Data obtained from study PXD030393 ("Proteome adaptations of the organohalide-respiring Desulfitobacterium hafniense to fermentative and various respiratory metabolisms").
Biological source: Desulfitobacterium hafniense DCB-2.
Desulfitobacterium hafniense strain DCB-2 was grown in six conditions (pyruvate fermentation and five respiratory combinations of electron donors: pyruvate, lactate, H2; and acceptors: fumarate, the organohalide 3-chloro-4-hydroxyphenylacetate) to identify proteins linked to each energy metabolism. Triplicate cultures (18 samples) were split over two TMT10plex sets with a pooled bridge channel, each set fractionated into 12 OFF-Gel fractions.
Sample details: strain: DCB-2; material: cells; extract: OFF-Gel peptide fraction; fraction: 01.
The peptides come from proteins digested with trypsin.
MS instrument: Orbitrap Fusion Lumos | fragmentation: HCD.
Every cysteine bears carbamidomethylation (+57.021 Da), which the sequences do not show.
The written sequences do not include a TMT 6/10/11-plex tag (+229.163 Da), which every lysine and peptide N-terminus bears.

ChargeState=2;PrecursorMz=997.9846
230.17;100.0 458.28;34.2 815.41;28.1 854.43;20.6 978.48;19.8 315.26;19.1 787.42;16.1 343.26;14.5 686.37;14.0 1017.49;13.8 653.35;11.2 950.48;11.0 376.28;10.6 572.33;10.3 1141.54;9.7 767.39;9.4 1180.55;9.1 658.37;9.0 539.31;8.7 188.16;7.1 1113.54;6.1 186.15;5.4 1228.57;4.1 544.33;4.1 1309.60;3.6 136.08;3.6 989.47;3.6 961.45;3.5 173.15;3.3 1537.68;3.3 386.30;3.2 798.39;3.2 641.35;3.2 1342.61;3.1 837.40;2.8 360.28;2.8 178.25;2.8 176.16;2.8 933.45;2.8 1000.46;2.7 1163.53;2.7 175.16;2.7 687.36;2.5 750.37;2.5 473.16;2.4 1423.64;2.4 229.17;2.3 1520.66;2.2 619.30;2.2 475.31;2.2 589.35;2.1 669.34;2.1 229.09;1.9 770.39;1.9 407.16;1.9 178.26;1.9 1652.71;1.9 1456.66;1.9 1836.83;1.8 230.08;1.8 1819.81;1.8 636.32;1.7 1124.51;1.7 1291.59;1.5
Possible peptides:
  IDNNEYYSNNM(diox)K (prob. 0.90)
Modified residues: dioxidation on M11
Molecular formula: C79[13C]8H133N19[15N]2O30S
Calculated monoisotopic mass: 1993.9457 Da
Precursor error: +4.5 ppm
Explained intensity: 89%
Backbone bonds with an ion: 11 of 11
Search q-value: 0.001
Residues whose order the peaks leave open: none
Peak annotations: {"376.28": "y1", "539.31": "y2", "653.35": "y3", "767.39": "y4", "854.43": "y5", "1017.49": "y6", "1180.55": "y7", "1309.60": "y8", "1423.64": "y9", "1537.68": "y10", "1652.71": "y11", "343.26": "b1", "458.28": "b2", "572.33": "b3", "686.37": "b4", "815.41": "b5", "978.48": "b6", "1141.54": "b7", "1228.57": "b8", "1342.61": "b9", "1456.66": "b10", "636.32": "y3-NH3", "750.37": "y4-NH3", "837.40": "y5-NH3", "1000.46": "y6-NH3", "1163.53": "y7-NH3", "1291.59": "y8-H2O", "1520.66": "y10-NH3", "669.34": "b4-NH3", "798.39": "b5-NH3", "961.45": "b6-NH3", "1124.51": "b7-NH3", "315.26": "a1", "544.33": "a3", "658.37": "a4", "787.42": "a5", "950.48": "a6", "1113.54": "a7", "989.47": "precursor-NH3++", "229.09": "internal NN", "230.08": "internal DN", "407.16": "internal NEY", "473.16": "internal DNNE", "136.08": "imm Y", "230.17": "cleaved tag"}